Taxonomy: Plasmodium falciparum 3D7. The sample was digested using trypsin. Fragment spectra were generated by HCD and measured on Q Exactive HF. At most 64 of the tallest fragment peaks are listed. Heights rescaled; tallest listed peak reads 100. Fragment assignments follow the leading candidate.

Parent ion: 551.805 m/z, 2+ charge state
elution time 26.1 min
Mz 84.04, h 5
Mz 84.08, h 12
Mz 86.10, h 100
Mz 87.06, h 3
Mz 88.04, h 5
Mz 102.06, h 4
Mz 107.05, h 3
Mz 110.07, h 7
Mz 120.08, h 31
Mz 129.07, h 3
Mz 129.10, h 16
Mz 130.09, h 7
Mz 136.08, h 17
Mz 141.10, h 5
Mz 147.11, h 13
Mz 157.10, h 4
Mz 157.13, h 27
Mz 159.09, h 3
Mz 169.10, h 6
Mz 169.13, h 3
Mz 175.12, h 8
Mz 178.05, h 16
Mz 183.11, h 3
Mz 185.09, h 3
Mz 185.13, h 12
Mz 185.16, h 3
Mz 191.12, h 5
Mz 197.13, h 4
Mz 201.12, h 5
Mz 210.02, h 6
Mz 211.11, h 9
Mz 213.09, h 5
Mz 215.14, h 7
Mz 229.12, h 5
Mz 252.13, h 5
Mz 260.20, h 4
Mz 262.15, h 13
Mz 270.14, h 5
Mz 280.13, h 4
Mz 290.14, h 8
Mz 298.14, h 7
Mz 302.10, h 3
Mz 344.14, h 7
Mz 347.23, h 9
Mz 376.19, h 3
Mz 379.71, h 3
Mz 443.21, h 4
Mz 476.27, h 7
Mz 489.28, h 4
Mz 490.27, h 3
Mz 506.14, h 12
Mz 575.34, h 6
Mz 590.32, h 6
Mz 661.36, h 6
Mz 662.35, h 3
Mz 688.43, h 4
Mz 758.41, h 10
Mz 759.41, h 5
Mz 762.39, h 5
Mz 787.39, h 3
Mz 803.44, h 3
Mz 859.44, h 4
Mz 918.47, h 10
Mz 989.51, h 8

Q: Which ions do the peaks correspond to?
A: immonium E-H2O = 84.04 | immonium K-NH3 = 84.08 | immonium L/I = 86.10 | immonium D = 88.04 | immonium E = 102.06 | y1-H2O = 129.10 | y1-NH3 = 130.09 | y1 = 147.11 | a2 = 157.13 | b2 = 185.13 | y2 = 260.20 | int(ADD) = 302.10 | int(DDL) = 344.14 | y3 = 347.23 | int(DDLV) = 443.21 | y4 = 476.27 | y5 = 575.34 | y7 = 803.44 | y8 = 918.47 | y9 = 989.51

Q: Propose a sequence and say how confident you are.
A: LADDLVESIK (99%)

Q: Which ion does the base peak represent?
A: The ion at m/z 86.10 is immonium L/I, corresponding to the immonium ion of leucine or isoleucine.